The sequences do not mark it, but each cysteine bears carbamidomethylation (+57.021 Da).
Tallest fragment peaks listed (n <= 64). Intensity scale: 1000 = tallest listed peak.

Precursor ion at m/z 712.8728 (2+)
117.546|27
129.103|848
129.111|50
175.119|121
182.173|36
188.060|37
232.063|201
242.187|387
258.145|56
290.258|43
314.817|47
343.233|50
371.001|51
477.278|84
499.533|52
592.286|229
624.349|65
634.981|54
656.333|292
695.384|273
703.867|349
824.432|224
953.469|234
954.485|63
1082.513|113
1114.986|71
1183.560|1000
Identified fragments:
175.119: y(1)
477.278: y(4)
624.349: y(5)
695.384: y(6)
824.432: y(7)
953.469: y(8)
1082.513: y(9)
1183.560: y(10)
592.286: y(10)++
656.333: y(11)++
242.187: b(2)
343.233: b(3)
703.867: precursor-H2O++
Best hit: IKTEEEAFSSKR
Conf.: 0.99
Modifications: none | Formula: C61H101N17O22 | Calculated monoisotopic mass: 1423.7307 Da | Mass error: +0.2 ppm | Intensity explained: 68% | Residues whose order the peaks leave open: S9-K11

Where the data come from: The sample material stems from Homo sapiens. Proteolysis: trypsin. Note that fragmentation was by HCD.